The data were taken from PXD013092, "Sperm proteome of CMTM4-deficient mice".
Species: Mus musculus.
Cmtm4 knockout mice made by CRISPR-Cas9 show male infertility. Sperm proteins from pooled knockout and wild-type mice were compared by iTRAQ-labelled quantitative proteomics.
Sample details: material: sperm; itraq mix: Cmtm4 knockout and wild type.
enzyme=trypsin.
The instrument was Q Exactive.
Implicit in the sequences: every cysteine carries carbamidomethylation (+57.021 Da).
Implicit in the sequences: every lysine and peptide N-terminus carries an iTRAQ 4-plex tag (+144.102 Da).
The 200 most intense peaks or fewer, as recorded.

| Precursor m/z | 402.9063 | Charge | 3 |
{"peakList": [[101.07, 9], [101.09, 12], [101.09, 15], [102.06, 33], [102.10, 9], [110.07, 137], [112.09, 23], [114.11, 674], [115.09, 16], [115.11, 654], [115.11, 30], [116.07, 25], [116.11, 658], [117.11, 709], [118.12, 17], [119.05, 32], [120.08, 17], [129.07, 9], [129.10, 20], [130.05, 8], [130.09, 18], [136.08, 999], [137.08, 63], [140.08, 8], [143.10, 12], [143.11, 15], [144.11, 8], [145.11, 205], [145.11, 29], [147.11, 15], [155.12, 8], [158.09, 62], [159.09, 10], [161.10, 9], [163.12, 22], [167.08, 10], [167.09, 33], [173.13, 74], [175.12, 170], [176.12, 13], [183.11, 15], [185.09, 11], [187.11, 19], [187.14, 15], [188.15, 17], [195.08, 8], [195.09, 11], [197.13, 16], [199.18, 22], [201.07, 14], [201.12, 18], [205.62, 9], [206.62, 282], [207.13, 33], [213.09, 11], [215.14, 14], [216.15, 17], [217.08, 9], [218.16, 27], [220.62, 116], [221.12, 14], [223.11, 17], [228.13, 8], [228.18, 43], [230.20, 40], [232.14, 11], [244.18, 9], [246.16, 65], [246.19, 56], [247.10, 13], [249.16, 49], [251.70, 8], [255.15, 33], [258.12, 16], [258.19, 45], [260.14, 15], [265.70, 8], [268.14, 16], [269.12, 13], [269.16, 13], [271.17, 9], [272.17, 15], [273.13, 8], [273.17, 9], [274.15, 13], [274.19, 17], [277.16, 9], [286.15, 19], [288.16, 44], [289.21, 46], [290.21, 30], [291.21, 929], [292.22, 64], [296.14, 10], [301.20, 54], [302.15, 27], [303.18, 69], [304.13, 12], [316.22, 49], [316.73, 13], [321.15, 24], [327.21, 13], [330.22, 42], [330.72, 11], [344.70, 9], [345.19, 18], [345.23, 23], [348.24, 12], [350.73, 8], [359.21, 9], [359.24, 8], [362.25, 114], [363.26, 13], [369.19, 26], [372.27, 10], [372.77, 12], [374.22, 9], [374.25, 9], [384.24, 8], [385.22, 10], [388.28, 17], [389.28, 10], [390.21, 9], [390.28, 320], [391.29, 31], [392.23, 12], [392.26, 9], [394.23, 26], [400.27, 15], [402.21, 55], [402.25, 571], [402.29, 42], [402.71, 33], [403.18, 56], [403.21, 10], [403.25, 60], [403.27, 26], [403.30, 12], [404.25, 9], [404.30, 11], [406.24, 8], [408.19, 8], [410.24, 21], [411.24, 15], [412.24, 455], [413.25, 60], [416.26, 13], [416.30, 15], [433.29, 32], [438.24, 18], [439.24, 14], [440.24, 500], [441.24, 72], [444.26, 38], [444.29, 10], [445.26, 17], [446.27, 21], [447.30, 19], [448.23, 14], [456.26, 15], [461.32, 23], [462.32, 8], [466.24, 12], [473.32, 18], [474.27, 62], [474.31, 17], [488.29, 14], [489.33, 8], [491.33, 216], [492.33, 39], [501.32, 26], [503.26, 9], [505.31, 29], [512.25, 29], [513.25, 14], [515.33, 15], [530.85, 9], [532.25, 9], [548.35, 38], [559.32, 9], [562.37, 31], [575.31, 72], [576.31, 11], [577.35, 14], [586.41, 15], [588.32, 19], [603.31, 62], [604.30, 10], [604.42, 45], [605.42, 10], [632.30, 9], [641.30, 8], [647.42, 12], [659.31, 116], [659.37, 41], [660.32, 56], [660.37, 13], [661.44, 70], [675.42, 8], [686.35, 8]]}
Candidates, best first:
  TGHYLTVK, 99%
Modifications: only the fixed ones
Calculated mass: 1205.7012 Da
Error: -3.4 ppm
Intensity explained: 65%
Cleavages seen: 7 of 7
Protein: ATP-dependent RNA helicase DHX15 (Dhx15, O35286)
Neutral mass: 1205.697 Da
Peak annotations: 110.07 imm. H, 114.11 reporter, 115.11 reporter, 115.11 reporter, 116.11 reporter, 117.11 reporter, 118.12 reporter isotope, 136.08 imm. Y, 137.08 imm. Y isotope, 145.11 whole tag, 167.09 int. GH-CO, 173.13 int. TV-CO, 183.11 int. TV-H2O, 187.14 int. LT-CO, 195.09 int. GH, 197.13 int. LT-H2O, 201.12 int. TV, 215.14 int. LT, 218.16 a1, 220.62 b3++, 221.12 b3++ isotope, 246.16 b1, 249.16 int. YL-CO, 274.19 y1-NH3, 277.16 int. YL, 291.21 y1, 292.22 y1 isotope, 302.15 b4++, 303.18 b2, 372.27 y2-H2O, 390.28 y2, 391.29 y2 isotope, 412.24 a3, 413.25 a3 isotope, 440.24 b3, 441.24 b3 isotope, 444.26 y6-NH3++, 473.32 y3-H2O, 474.31 y3-NH3, 491.33 y3, 492.33 y3 isotope, 575.31 a4, 576.31 a4 isotope, 586.41 y4-H2O, 603.31 b4, 604.30 b4 isotope, 604.42 y4, 605.42 y4 isotope